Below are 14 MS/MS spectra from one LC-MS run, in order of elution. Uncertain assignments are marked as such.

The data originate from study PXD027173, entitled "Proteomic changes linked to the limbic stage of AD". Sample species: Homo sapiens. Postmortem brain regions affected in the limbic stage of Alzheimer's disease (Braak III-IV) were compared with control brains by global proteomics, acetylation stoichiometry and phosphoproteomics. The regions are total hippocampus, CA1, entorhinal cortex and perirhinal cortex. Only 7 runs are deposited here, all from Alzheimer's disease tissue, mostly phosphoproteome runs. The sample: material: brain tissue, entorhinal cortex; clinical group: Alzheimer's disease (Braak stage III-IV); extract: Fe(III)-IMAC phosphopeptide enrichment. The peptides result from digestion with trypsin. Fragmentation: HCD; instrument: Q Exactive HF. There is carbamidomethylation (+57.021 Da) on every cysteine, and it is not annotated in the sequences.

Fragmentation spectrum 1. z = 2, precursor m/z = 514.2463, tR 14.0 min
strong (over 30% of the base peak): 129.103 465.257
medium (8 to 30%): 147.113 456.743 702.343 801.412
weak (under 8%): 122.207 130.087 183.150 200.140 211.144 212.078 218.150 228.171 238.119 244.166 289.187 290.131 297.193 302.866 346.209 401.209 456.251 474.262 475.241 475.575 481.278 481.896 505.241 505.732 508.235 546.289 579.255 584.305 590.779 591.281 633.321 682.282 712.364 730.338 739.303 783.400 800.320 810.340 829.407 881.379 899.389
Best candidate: KVS(ph)SAEGAAK (98%)
Fragment assignments:
- 147.113: y1
- 218.150: y2
- 289.187: y3
- 346.209: y4
- 546.289: y6
- 633.321: y7
- 800.320: y8
- 899.389: y9
- 228.171: b2
- 682.282: b6
- 739.303: b7
- 810.340: b8
- 881.379: b9
- 129.103: y1-H2O
- 130.087: y1-NH3
- 200.140: y2-H2O
- 702.343: y8-H3PO4
- 801.412: y9-H3PO4
- 401.209: y9-H3PO4 2+
- 211.144: b2-NH3
- 297.193: b3-H3PO4
- 584.305: b6-H3PO4
- 712.364: b8-H3PO4
- 783.400: b9-H3PO4
- 465.257: precursor-H3PO4 2+
- 505.241: precursor-H2O 2+
- 505.732: precursor-NH3 2+

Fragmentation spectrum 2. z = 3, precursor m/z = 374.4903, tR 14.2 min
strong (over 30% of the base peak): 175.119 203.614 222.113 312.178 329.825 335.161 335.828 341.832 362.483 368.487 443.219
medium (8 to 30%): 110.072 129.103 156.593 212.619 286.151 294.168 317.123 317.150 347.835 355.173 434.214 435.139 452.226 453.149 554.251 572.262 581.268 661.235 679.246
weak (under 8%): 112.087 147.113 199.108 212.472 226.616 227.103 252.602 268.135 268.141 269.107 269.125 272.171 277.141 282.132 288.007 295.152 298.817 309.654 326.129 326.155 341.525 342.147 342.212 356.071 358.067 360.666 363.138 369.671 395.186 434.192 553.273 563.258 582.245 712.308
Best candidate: ERS(ph)PEMHR (99%)
Fragment assignments:
- 175.119: y1
- 312.178: y2
- 156.593: y2 2+
- 443.219: y3
- 222.113: y3 2+
- 572.262: y4
- 335.161: y5 2+
- 286.151: b2
- 453.149: b3
- 679.246: b5
- 294.168: y2-H2O
- 295.152: y2-NH3
- 554.251: y4-H2O
- 326.155: y5-H2O 2+
- 369.671: y6-H3PO4 2+
- 268.141: b2-H2O
- 269.125: b2-NH3
- 355.173: b3-H3PO4
- 435.139: b3-H2O
- 452.226: b4-H3PO4
- 226.616: b4-H3PO4 2+
- 581.268: b5-H3PO4
- 661.235: b5-H2O
- 712.308: b6-H3PO4
- 341.832: precursor-H3PO4 3+
- 368.487: precursor-H2O 3+
- 199.108: internal-PE-CO
- 227.103: internal-PE
- 269.107: internal-MH
- 110.072: Imm-H
- 112.087: Imm-R-NH3

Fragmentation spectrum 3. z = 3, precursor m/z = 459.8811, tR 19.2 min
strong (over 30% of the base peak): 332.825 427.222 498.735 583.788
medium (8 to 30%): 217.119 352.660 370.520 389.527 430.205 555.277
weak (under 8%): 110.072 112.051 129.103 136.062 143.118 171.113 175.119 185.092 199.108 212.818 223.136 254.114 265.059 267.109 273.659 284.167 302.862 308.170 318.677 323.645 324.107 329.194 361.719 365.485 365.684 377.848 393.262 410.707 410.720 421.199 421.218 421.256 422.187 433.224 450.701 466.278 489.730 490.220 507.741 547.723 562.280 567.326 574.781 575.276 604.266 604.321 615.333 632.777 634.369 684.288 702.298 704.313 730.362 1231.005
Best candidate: LGIHEDS(ph)TNRR (95%); or LGIHEDST(ph)NRR (5%)
Fragment assignments for the first candidate:
- 175.119: y1
- 223.136: y3 2+
- 273.659: y4 2+
- 547.723: y8 2+
- 365.485: y8 3+
- 604.266: y9 2+
- 632.777: y10 2+
- 422.187: y10 3+
- 171.113: b2
- 421.256: b4
- 615.333: y5-H3PO4
- 308.170: y5-H3PO4 2+
- 730.362: y6-H3PO4
- 365.684: y6-H3PO4 2+
- 430.205: y7-H3PO4 2+
- 498.735: y8-H3PO4 2+
- 555.277: y9-H3PO4 2+
- 583.788: y10-H3PO4 2+
- 143.118: a2
- 393.262: a4
- 427.222: precursor-H3PO4 3+
- 267.109: internal-HE
- 110.072: Imm-H

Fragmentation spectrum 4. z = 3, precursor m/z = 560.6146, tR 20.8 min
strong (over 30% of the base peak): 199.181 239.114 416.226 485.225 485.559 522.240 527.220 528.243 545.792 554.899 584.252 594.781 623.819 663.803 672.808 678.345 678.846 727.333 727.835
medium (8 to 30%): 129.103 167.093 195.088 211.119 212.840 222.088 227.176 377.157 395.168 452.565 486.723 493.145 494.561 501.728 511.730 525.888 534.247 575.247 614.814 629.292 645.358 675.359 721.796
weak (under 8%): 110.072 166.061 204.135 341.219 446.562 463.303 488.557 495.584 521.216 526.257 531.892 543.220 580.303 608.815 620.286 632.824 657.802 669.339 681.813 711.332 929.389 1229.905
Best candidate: IIPGSKEET(ph)PSKEGK (50%); or IIPGS(ph)KEETPSKEGK (10%); or none of these (40%)
Fragment assignments for the first candidate:
- 204.135: y2
- 167.093: y3 2+
- 645.358: y6
- 727.333: y13 2+
- 485.225: y13 3+
- 227.176: b2
- 129.103: y1-H2O
- 678.345: y13-H3PO4 2+
- 199.181: a2
- 485.559: y13 3+ isotope
- 678.846: y13-H3PO4 2+ isotope
- 727.835: y13 2+ isotope

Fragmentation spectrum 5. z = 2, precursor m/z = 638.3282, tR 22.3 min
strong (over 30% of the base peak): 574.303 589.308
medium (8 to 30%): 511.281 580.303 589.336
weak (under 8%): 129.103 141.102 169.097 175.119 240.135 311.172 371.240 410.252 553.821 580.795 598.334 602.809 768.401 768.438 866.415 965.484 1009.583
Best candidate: APAAVAEKS(ph)PVR (90%)
Fragment assignments:
- 175.119: y1
- 371.240: y3
- 866.415: y7
- 965.484: y8
- 602.809: y11 2+
- 169.097: b2
- 240.135: b3
- 311.172: b4
- 768.438: y7-H3PO4
- 1009.583: y10-H3PO4
- 553.821: y11-H3PO4 2+
- 141.102: a2
- 589.336: precursor-H3PO4 2+

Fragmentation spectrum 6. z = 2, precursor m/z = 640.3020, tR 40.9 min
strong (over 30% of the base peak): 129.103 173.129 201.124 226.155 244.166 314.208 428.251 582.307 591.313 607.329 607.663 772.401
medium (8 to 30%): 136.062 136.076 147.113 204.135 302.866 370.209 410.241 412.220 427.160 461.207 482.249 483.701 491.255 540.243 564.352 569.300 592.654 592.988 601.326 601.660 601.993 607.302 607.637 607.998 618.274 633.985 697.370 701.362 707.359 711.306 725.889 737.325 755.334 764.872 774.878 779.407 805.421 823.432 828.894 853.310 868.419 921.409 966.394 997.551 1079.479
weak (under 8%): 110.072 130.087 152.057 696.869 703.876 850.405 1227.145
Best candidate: SIIIHT(ph)SEDGK (60%); or SIIIHTS(ph)EDGK (35%)
Fragment assignments for the first candidate:
- 147.113: y1
- 204.135: y2
- 853.310: y7
- 427.160: y7 2+
- 966.394: y8
- 483.701: y8 2+
- 1079.479: y9
- 540.243: y9 2+
- 201.124: b2
- 314.208: b3
- 564.352: b5
- 129.103: y1-H2O
- 130.087: y1-NH3
- 618.274: y6-H3PO4
- 755.334: y7-H3PO4
- 868.419: y8-H3PO4
- 491.255: y9-H3PO4 2+
- 173.129: a2
- 591.313: precursor-H3PO4 2+
- 110.072: Imm-H

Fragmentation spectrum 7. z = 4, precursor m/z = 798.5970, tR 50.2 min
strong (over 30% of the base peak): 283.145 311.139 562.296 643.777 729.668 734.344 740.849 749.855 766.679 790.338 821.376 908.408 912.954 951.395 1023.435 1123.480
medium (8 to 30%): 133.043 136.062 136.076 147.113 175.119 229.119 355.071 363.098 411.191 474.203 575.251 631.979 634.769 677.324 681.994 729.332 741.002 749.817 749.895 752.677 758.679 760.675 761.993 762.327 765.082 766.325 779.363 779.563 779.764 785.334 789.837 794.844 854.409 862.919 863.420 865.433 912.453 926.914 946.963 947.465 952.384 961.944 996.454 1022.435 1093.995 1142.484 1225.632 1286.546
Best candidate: (ac)-AS(ph)PPHQQLLHHHSTEVSCDSSGDSNSVR (85%); or none of these (15%)
Fragment assignments:
- 175.119: y1
- 562.296: y5
- 677.324: y6
- 734.344: y7
- 821.376: y8
- 411.191: y8 2+
- 908.408: y9
- 1023.435: y10
- 1142.484: b19 2+
- 761.993: b19 3+
- 862.919: b15-H3PO4 2+
- 912.453: b16-H3PO4 2+
- 363.098: internal-SCD
- 133.043: Imm-C(cam)
- 762.327: b19 3+ isotope
- 863.420: b15-H3PO4 2+ isotope

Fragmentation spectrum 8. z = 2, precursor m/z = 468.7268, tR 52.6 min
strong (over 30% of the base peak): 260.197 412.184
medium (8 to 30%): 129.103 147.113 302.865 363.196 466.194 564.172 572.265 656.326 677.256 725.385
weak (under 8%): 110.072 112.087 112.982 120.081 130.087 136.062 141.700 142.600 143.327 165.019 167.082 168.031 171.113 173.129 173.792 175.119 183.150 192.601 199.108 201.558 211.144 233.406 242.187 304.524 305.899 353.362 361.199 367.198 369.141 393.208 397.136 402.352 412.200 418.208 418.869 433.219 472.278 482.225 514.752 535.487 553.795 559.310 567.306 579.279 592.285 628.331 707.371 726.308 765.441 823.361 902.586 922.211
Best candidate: IPS(ph)SPDLK (90%); or IPSS(ph)PDLK (5%)
Fragment assignments for the first candidate:
- 147.113: y1
- 260.197: y2
- 472.278: y4
- 559.310: y5
- 726.308: y6
- 823.361: y7
- 412.184: y7 2+
- 211.144: b2
- 677.256: b6
- 129.103: y1-H2O
- 130.087: y1-NH3
- 242.187: y2-H2O
- 628.331: y6-H3PO4
- 725.385: y7-H3PO4
- 363.196: y7-H3PO4 2+
- 367.198: b4-H3PO4
- 579.279: b6-H3PO4
- 183.150: a2
- 564.172: internal-PS(ph)SPD

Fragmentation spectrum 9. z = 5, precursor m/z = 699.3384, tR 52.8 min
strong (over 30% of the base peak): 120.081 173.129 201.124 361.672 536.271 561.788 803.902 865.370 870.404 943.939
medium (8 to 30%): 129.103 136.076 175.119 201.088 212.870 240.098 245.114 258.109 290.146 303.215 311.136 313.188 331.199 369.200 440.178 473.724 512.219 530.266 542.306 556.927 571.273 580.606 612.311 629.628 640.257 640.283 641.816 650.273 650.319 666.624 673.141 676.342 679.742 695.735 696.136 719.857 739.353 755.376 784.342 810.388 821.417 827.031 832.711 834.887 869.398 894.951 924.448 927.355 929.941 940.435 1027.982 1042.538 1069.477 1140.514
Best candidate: RRS(ph)LEPAENVHGAGGGAFPASQTPSKPASADGHR (90%)
Fragment assignments:
- 175.119: y1
- 369.200: y3
- 810.388: y8
- 561.788: y11 2+
- 612.311: y12 2+
- 676.342: y13 2+
- 719.857: y14 2+
- 755.376: y15 2+
- 803.902: y16 2+
- 536.271: y16 3+
- 924.448: y29 3+
- 361.672: b5 2+
- 834.887: b16 2+
- 556.927: b16 3+
- 870.404: b17 2+
- 580.606: b17 3+
- 943.939: b18 2+
- 629.628: b18 3+
- 1027.982: b20 2+
- 821.417: b17-H3PO4 2+
- 894.951: b18-H3PO4 2+
- 679.742: precursor-H3PO4 5+
- 695.735: precursor-H2O 5+
- 201.088: internal-AE
- 313.188: internal-PSK
- 120.081: Imm-F

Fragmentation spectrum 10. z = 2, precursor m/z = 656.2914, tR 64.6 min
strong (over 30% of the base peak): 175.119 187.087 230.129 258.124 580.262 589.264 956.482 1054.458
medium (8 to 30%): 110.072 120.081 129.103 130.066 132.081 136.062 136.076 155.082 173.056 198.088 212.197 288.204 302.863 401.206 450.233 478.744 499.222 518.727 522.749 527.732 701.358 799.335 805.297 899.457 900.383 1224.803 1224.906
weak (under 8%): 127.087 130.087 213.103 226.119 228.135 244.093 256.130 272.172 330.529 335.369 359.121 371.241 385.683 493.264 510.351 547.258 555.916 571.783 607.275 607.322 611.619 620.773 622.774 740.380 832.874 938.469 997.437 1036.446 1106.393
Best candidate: AWGPTSQDT(ph)IR (90%); or AWGPTS(ph)QDTIR (10%)
Fragment assignments for the first candidate:
- 175.119: y1
- 288.204: y2
- 799.335: y6
- 900.383: y7
- 997.437: y8
- 499.222: y8 2+
- 1054.458: y9
- 527.732: y9 2+
- 620.773: y10 2+
- 258.124: b2
- 371.241: y3-H3PO4
- 701.358: y6-H3PO4
- 899.457: y8-H3PO4
- 450.233: y8-H3PO4 2+
- 956.482: y9-H3PO4
- 1036.446: y9-H2O
- 478.744: y9-H3PO4 2+
- 518.727: y9-H2O 2+
- 571.783: y10-H3PO4 2+
- 230.129: a2
- 127.087: internal-GP-CO
- 155.082: internal-GP
- 244.093: internal-QD
- 256.130: internal-GPT

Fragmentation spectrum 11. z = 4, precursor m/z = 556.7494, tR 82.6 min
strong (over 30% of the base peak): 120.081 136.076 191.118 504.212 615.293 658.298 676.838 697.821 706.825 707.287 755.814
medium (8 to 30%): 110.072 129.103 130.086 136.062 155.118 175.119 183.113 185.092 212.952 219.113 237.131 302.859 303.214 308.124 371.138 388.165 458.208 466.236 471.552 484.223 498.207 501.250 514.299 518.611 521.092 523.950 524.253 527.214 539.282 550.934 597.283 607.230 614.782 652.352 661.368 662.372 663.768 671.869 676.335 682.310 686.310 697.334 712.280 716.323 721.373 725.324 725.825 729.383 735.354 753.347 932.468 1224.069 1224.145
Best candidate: QCVINVPSLCGMDHT(ph)EKR (99%)
Fragment assignments:
- 175.119: y1
- 303.214: y2
- 527.214: y8 2+
- 607.230: y9 2+
- 663.768: y10 2+
- 707.287: y11 2+
- 755.814: y12 2+
- 504.212: y12 3+
- 388.165: b3
- 501.250: b4
- 615.293: b5
- 652.352: y5-H3PO4
- 614.782: y10-H3PO4 2+
- 658.298: y11-H3PO4 2+
- 706.825: y12-H3PO4 2+
- 371.138: b3-NH3
- 484.223: b4-NH3
- 597.283: b5-H2O
- 697.334: b6-NH3
- 458.208: internal-PSLC
- 110.072: Imm-H

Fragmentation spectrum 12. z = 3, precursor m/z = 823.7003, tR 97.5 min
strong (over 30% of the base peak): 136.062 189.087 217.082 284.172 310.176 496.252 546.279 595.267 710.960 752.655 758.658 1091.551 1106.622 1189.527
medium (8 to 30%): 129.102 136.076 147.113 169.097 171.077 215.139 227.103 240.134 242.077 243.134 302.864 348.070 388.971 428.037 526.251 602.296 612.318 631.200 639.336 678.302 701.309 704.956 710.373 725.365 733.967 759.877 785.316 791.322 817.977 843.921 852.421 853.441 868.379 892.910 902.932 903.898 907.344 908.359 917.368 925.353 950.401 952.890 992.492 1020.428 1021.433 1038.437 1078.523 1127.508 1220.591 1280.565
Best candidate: SEGDNYSATLLEPAASSLS(ph)PDHK (85%); or SEGDNYSATLLEPAASS(ph)LSPDHK (10%)
Fragment assignments for the first candidate:
- 147.113: y1
- 284.172: y2
- 496.252: y4
- 950.401: y8
- 1021.433: y9
- 1189.527: y11
- 595.267: y11 2+
- 217.082: b2
- 925.353: b9
- 1038.437: b10
- 1280.565: b12
- 129.102: y1-H2O
- 852.421: y8-H3PO4
- 1091.551: y11-H3PO4
- 546.279: y11-H3PO4 2+
- 1220.591: y12-H3PO4
- 853.441: y17-H3PO4 2+
- 907.344: b9-H2O
- 1020.428: b10-H2O
- 189.087: a2
- 169.097: internal-PA
- 215.139: internal-TL
- 227.103: internal-EP
- 240.134: internal-PAA
- 243.134: internal-LE
- 136.076: Imm-Y

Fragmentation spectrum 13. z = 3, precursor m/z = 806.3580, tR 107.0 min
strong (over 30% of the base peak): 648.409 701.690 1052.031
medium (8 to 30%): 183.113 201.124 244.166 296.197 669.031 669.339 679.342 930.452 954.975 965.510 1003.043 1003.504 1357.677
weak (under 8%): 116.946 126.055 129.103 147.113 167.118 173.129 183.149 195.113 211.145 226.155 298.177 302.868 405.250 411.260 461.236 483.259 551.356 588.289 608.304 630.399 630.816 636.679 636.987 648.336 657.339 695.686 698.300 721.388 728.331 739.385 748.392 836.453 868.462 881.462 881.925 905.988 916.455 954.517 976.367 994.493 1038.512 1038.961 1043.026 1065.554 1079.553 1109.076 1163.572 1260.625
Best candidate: T(ph)PTEEGTPTSEQNPFLFQEGK (40%); or TPTEEGT(ph)PTSEQNPFLFQEGK (40%); or none of these (20%)
Fragment assignments for the first candidate:
- 147.113: y1
- 461.236: y4
- 608.304: y5
- 721.388: y6
- 868.462: y7
- 965.510: y8
- 483.259: y8 2+
- 1079.553: y9
- 129.103: y1-H2O
- 881.925: y16-NH3 2+
- 698.300: b7-H3PO4
- 976.367: b9-H2O

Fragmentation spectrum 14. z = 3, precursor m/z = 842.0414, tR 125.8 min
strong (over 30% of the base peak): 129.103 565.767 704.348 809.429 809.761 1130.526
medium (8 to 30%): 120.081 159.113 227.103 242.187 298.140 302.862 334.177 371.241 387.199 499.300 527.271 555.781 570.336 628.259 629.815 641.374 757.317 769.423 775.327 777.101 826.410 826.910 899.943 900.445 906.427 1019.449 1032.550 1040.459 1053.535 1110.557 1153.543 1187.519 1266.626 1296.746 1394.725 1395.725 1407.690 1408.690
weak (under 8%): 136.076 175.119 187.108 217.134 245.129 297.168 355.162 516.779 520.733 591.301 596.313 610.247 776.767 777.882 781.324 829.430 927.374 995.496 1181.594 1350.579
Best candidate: DS(ph)PSSTAFPFPEAGPGEEAAGAPVR (55%); or DSPSS(ph)TAFPFPEAGPGEEAAGAPVR (15%); or DSPS(ph)STAFPFPEAGPGEEAAGAPVR (15%); or DSPSST(ph)AFPFPEAGPGEEAAGAPVR (5%)
Fragment assignments for the first candidate:
- 175.119: y1
- 371.241: y3
- 499.300: y5
- 570.336: y6
- 641.374: y7
- 1053.535: y11
- 527.271: y11 2+
- 1110.557: y12
- 555.781: y12 2+
- 1181.594: y13
- 591.301: y13 2+
- 1407.690: y15
- 704.348: y15 2+
- 777.882: y16 2+
- 826.410: y17 2+
- 899.943: y18 2+
- 628.259: b7-H3PO4
- 775.327: b8-H3PO4
- 1019.449: b10-H3PO4
- 298.140: internal-PEA
- 355.162: internal-PEAG
- 120.081: Imm-F
- 826.910: y17 2+ isotope
- 900.445: y18 2+ isotope
- 1408.690: y15 isotope